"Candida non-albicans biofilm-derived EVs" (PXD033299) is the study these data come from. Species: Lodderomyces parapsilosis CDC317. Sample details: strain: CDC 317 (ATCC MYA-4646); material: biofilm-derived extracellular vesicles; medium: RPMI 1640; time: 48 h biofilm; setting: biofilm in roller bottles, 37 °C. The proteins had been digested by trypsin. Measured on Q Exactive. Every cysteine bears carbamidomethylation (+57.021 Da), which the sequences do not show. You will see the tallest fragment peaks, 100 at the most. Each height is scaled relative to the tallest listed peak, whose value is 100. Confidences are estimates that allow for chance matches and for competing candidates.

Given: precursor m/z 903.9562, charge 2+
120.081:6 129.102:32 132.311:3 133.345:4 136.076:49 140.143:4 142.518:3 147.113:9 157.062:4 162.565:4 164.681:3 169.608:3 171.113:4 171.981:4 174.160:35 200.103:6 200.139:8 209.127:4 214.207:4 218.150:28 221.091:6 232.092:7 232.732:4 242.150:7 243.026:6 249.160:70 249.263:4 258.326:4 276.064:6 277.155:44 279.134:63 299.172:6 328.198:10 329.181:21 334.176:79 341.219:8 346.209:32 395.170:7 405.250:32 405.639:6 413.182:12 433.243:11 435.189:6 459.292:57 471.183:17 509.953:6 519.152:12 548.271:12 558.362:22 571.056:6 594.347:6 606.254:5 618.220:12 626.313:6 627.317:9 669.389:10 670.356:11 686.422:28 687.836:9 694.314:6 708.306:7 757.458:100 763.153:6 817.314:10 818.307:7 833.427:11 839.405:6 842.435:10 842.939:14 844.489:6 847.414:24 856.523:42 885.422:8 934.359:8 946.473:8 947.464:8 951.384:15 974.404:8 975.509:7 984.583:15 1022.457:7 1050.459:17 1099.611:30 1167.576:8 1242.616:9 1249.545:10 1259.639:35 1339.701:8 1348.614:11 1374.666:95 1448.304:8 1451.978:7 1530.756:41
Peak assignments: 129.102 -> y(1)-H2O, 136.076 -> imm. Y, 147.113 -> y(1), 171.113 -> VA internal, 200.103 -> AQ internal, 200.139 -> y(2)-H2O, 218.150 -> y(2), 221.091 -> YG internal, 242.150 -> LQ internal, 249.160 -> a(2), 276.064 -> DC internal, 277.155 -> b(2), 299.172 -> QVA internal, 328.198 -> y(3)-H2O, 329.181 -> y(3)-NH3, 334.176 -> b(3), 341.219 -> QVL internal, 346.209 -> y(3), 405.250 -> a(4), 433.243 -> b(4), 435.189 -> YGVD internal, 459.292 -> y(4), 519.152 -> DCDQ internal, 548.271 -> b(5), 558.362 -> y(5), 669.389 -> y(6)-NH3, 686.422 -> y(6), 687.836 -> y(12) 2+, 708.306 -> b(6), 757.458 -> y(7), 847.414 -> y(15) 2+, 856.523 -> y(8), 934.359 -> b(8)-NH3, 951.384 -> b(8), 984.583 -> y(9), 1022.457 -> a(9), 1050.459 -> b(9), 1099.611 -> y(10), 1242.616 -> y(11)-NH3, 1249.545 -> b(11), 1259.639 -> y(11), 1348.614 -> b(12), 1374.666 -> y(12), 1530.756 -> y(14)
Sequences that fit:
  LYGVDCDQVAQVLQAK (99%)
Modifications: only the fixed ones
Chemical formula: C78H127N21O26S
Precursor error: -0.2 ppm
Matched intensity: 72%
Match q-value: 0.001
Protein's organism: Candida parapsilosis
Order taken from the database: none